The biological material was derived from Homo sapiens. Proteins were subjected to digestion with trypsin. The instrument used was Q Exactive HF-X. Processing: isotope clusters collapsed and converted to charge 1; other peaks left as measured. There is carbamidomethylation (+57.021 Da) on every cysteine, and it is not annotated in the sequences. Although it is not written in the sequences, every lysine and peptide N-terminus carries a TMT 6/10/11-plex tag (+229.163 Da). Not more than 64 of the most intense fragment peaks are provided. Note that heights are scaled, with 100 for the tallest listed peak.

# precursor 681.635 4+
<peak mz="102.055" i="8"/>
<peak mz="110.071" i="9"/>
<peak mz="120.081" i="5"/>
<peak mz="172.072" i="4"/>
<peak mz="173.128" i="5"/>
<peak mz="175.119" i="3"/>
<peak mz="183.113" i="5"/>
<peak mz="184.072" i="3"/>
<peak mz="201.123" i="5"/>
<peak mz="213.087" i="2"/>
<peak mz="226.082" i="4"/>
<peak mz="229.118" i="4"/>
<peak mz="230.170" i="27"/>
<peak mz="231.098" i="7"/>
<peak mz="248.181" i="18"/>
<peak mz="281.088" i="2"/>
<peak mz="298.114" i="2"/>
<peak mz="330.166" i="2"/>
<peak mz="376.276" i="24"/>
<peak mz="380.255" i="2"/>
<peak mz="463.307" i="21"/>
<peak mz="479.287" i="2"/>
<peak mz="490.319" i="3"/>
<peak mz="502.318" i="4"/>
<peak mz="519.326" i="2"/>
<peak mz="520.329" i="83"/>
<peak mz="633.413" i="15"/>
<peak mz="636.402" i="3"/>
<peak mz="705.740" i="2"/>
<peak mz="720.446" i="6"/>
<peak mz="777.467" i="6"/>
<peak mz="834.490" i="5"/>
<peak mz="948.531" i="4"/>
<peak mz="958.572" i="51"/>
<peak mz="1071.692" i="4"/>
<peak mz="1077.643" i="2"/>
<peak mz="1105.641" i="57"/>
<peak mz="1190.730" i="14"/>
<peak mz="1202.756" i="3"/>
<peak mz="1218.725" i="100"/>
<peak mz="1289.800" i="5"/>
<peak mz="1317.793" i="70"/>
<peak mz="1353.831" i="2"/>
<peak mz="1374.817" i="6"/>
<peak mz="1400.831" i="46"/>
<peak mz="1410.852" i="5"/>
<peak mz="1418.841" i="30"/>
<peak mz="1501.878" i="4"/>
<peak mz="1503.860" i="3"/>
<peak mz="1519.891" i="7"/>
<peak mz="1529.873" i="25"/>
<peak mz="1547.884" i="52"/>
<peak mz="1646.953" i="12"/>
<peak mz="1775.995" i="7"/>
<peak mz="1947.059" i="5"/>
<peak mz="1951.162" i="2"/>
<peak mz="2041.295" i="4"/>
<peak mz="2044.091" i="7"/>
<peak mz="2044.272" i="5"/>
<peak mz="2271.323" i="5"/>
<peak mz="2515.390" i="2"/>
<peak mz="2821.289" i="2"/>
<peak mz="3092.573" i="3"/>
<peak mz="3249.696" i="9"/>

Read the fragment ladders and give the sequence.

The precursor appears at m/z 681.635 with charge 4+; its neutral mass is 2722.511 Da.

y fragments, read from the C-terminus, starting with one water and one proton (19.018):
y1 376.276: +357.258 = K(+229.16)
y2 463.307: +87.031 = S
y3 520.329: +57.022 = G
y4 633.413: +113.084 = L/I
y5 720.446: +87.033 = S
y6 777.467: +57.021 = G
y7 834.490: +57.023 = G
y8 948.531: +114.041 = N
Beyond the last y ion, up to the whole peptide (MH+): 1774.99 = a gap, not read here

b ions in order from the N-terminus, measured from a proton (1.007):
b? 958.572: +957.565 = a gap, not read here
b? 1105.641: +147.069 = F
b? 1218.725: +113.084 = L/I
b? 1317.793: +99.068 = V
b? 1418.841: +101.048 = T
b? 1547.884: +129.043 = E
b? 1646.953: +99.069 = V
b? 1775.995: +129.042 = E
b? 1947.059: +171.064 = a gap that could be G + N

Sequence with mass gaps: (957.565 Da)FLVTEVENGGSLGSK. Each L may be isoleucine.

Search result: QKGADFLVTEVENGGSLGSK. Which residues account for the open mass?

957.565 = [TMT6plex]-QK[TMT6plex]GAD (calculated 957.565)
Its calculated mass is 2722.511 Da, and the precursor gives 2722.511.

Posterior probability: 99%
Explained peaks:
y1 376.276
y2 463.307
y3 520.329
y4 633.413
y5 720.446
y6 777.467
y7 834.490
y8 948.531
b5 958.572
b6 1105.641
b7 1218.725
b8 1317.793
b9 1418.841
b10 1547.884
b11 1646.953
b12 1775.995
b14 1947.059
y3-H2O 502.318
b9-H2O 1400.831
b10-H2O 1529.873
a6 1077.643
a7 1190.730
a8 1289.800
a10 1519.891
int. NG 172.072
int. VT-CO 173.128
int. VT-H2O 183.113
int. VT 201.123
int. TE-H2O 213.087
int. EV 229.118
int. TE 231.098
int. VTE 330.166
imm. E 102.055
imm. F 120.081
intact tag 230.170